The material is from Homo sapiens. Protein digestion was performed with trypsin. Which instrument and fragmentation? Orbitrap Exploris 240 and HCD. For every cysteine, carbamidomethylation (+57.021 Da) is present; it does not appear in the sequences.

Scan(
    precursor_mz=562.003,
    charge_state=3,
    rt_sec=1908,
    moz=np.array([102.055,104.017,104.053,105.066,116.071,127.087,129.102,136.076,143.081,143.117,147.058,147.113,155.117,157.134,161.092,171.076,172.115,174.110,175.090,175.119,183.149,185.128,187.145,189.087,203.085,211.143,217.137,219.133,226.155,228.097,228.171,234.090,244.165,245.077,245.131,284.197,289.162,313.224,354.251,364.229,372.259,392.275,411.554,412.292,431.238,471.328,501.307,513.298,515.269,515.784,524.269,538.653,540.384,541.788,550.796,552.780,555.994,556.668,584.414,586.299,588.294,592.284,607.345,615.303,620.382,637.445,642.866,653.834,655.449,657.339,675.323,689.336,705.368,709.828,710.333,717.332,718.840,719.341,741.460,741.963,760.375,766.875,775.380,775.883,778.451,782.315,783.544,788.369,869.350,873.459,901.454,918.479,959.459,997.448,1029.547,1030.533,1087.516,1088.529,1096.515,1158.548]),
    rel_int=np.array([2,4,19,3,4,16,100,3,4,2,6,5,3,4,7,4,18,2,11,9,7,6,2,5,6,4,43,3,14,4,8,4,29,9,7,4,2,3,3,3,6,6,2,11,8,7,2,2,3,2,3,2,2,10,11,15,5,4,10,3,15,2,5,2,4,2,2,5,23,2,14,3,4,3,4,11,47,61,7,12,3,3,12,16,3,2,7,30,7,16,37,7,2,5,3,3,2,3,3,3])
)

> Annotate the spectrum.
147.113 [y1] | 244.165 [y2] | 372.259 [y3] | 471.328 [y4] | 584.414 [y5] | 655.449 [y6] | 783.544 [y7] | 392.275 [y7(2+)] | 741.460 [y14(2+)] | 203.085 [b2] | 588.294 [b6] | 717.332 [b7] | 788.369 [b8] | 901.454 [b9] | 1029.547 [b10] | 550.796 [b11(2+)] | 607.345 [b12(2+)] | 129.102 [y1-H2O] | 226.155 [y2-H2O] | 354.251 [y3-H2O] | 284.197 [y5-NH3(2+)] | 541.788 [b11-H2O(2+)] | 175.090 [a2] | 689.336 [a7] | 760.375 [a8] | 873.459 [a9] | 555.994 [parent-H2O(3+)] | 313.224 [internal-AIK] | 412.292 [internal-KALV] | 102.055 [imm. E] | 104.053 [imm. M] | 741.963 [y14(2+) M+1]

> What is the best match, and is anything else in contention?
- AMSARAEAIKALVKPK, 99%

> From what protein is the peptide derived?
Large ribosomal subunit protein eL29 (RPL29, P47914), residues 64 to 79.

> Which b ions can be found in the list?
b2, b6, b7, b8, b9, b10, b11 and b12.

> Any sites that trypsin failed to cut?
2 found, after R5 and K10.